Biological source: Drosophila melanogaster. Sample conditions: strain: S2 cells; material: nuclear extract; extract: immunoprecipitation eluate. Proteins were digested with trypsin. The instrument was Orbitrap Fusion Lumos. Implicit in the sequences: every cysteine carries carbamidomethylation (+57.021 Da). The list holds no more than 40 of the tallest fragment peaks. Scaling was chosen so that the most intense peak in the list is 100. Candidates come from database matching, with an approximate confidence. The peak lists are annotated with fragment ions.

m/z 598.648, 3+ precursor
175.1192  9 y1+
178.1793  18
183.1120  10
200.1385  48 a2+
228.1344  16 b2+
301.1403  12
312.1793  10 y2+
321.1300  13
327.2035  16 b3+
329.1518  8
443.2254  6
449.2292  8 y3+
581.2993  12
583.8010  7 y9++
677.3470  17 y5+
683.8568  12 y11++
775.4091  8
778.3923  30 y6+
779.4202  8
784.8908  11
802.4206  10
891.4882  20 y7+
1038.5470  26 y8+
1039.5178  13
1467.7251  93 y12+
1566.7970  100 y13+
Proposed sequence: NLVTAEQFLTDLHHR
Confidence: confident, 99%
Modified residues: none
Elemental formula: C79H124N24O24
Calculated mass: 1792.9220 Da
Intensity explained: 76%
Species: Drosophila melanogaster
Residues whose order the peaks leave open: N1-L2, A5-E6, D11-L12